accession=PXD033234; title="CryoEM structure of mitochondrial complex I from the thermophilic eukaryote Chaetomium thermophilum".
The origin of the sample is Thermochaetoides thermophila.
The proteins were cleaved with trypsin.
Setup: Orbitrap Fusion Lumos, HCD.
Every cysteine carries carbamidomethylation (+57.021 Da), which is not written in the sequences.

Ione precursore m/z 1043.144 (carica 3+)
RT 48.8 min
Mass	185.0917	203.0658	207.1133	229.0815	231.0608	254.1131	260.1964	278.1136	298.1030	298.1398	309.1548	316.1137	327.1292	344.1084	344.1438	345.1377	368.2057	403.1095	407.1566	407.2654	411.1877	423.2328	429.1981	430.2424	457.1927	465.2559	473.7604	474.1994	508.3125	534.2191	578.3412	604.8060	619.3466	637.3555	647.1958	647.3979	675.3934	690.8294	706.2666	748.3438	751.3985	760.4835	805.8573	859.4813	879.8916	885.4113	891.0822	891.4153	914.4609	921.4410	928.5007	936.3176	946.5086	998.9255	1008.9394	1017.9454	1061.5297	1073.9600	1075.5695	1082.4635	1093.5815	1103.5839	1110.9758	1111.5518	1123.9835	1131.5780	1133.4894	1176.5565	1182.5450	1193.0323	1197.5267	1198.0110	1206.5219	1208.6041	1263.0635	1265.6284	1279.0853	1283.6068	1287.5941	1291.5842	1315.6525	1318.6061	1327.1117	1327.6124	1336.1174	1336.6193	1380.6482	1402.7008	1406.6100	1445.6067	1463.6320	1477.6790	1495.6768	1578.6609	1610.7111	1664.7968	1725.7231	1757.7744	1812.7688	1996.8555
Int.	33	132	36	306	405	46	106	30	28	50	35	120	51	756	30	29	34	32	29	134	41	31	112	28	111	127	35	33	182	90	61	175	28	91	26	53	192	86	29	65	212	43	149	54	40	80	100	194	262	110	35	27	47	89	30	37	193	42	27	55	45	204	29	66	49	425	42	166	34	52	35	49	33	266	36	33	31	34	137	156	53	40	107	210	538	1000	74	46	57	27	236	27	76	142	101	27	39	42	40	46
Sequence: [Acetyl]-ADDLPPNRPLPSSFDGDDDFYNETFLK
Certainty: near certain
Modifications: acetylation on the N-terminus
Theoretical neutral mass: 3126.4094 Da
Share of listed intensity explained: 73%
Bonds covered: 20 of 26
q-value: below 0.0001
Protein match: HIG1 domain-containing protein (CTHT_0048130, G0SAX4)
Protein's organism: Chaetomium thermophilum
Measured neutral mass: 3126.410 Da
Order not fixed by the main ion series: A1-D2, P6-R8, P9-L10, P11-S12, L26-K27
Peak identities: PS internal (185.0917) | DD-CO internal (203.0658) | b2+ (229.0815) | DD internal (231.0608) | y2+ (260.1964) | YN internal (278.1136) | PPN internal (309.1548) | a3+ (316.1137) | NET-H2O internal (327.1292) | b3+ (344.1084) | DDL internal (344.1438) | NET internal (345.1377) | PNR internal (368.2057) | DGDD internal (403.1095) | YNE internal (407.1566) | y3+ (407.2654) | a4+ (429.1981) | b4+ (457.1927) | PPNR internal (465.2559) | y4+ (508.3125) | PSSFD internal (534.2191) | PNRPL internal (578.3412) | y5-H2O+ (619.3466) | y5+ (637.3555) | PPNRPL internal (675.3934) | y6+ (751.3985) | y7+ (914.4609) | b8+ (921.4410) | y17++ (998.9255) | y8+ (1061.5297) | a10+ (1103.5839) | b10+ (1131.5780) | y9+ (1176.5565) | y22-NH3++ (1279.0853) | y22++ (1287.5941) | y10+ (1291.5842) | b12+ (1315.6525) | y23-H2O++ (1327.1117) | y23-NH3++ (1327.6124) | y23++ (1336.1174) | y23++ isotope (1336.6193) | b13+ (1402.7008) | y11+ (1406.6100) | y12+ (1463.6320) | y13+ (1578.6609) | b15+ (1664.7968) | y14+ (1725.7231) | y15+ (1812.7688) | y17+ (1996.8555)